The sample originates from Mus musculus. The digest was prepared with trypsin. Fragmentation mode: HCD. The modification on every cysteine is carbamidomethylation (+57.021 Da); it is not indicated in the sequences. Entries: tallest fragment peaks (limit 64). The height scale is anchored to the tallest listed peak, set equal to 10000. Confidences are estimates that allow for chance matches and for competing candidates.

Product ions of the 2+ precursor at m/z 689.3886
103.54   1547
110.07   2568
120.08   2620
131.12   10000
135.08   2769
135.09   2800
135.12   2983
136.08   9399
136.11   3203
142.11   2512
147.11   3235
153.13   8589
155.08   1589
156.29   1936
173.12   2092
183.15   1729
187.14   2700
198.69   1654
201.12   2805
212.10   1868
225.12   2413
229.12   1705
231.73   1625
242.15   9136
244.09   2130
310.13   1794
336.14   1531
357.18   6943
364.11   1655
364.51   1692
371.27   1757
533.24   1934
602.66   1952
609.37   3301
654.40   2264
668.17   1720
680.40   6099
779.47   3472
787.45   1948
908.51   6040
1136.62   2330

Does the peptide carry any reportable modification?
Yes, this peptide carries a heavy SILAC label on K12.

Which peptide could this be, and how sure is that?
* LQDLEVANQTLK[+6.0201]: 0.99

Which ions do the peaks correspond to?
y1: 153.13
y5: 609.37
y6: 680.40
y7: 779.47
y8: 908.51
y10: 1136.62
b2: 242.15
b3: 357.18
y1-H2O: 135.12
y1-NH3: 136.11
b2-NH3: 225.12